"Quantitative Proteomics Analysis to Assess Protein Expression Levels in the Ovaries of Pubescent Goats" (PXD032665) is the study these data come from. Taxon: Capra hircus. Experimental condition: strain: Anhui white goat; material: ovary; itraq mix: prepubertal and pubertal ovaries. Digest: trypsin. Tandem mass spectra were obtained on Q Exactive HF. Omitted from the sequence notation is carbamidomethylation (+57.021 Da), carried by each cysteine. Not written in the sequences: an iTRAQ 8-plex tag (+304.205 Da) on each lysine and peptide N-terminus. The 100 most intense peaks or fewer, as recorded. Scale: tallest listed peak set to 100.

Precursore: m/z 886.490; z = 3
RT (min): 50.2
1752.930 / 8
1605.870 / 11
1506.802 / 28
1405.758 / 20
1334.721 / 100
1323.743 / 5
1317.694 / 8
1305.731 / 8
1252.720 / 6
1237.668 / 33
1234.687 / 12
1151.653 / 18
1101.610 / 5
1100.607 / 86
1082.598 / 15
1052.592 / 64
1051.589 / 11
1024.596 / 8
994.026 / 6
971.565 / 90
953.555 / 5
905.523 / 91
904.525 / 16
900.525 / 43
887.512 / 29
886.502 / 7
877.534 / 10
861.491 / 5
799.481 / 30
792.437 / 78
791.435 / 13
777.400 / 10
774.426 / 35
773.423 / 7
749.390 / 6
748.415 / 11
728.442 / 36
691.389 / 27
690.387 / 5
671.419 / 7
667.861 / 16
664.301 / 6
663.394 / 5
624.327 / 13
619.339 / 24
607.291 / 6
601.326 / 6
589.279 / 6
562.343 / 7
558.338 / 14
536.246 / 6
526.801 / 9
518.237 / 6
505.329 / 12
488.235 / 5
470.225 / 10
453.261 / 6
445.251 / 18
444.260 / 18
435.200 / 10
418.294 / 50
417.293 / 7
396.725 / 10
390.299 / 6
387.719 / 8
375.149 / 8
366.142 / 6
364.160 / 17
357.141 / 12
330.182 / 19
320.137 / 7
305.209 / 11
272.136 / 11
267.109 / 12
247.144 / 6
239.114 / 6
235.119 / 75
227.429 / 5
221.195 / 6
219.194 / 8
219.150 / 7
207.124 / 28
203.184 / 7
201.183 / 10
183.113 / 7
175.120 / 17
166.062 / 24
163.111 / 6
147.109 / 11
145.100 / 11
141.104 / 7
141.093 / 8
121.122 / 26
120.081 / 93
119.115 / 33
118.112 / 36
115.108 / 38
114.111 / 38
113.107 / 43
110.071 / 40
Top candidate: ISGETIFVTAPHEATAGIIGVNR
Est. probability: 0.99
Theoretical neutral mass: 2656.4491 Da
Explained intensity: 75%
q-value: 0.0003
Observed mass: 2656.448 Da
Order not shown by the fragments: G20-N22
Peak annotations: {"110.071": "immonium H", "113.107": "reporter", "114.111": "reporter", "115.108": "reporter", "118.112": "reporter", "119.115": "reporter", "121.122": "reporter", "175.120": "y1", "207.124": "internal PH-CO", "219.150": "internal FV-CO", "235.119": "internal PH", "239.114": "internal HE-CO", "247.144": "internal FV", "267.109": "internal HE", "272.136": "y2-NH3", "364.160": "internal PHE", "375.149": "internal SGET", "390.299": "a1", "418.294": "b1", "435.200": "internal APHE", "445.251": "y4", "505.329": "b2", "536.246": "internal PHEAT", "558.338": "y5", "562.343": "b3", "619.339": "y12++", "663.394": "a4", "667.861": "y13++", "671.419": "y6", "691.389": "b4", "728.442": "y7", "774.426": "b5-H2O", "792.437": "b5", "799.481": "y8", "877.534": "a6", "900.525": "y9", "905.523": "b6", "953.555": "y10-H2O", "971.565": "y10", "994.026": "b17++", "1024.596": "a7", "1052.592": "b7", "1082.598": "y11-H2O", "1100.607": "y11", "1101.610": "y11 iso1", "1151.653": "b8", "1234.687": "b9-H2O", "1237.668": "y12", "1252.720": "b9", "1305.731": "b10-H2O", "1317.694": "y13-NH3", "1323.743": "b10", "1334.721": "y13", "1405.758": "y14", "1506.802": "y15", "1605.870": "y16", "1752.930": "y17"}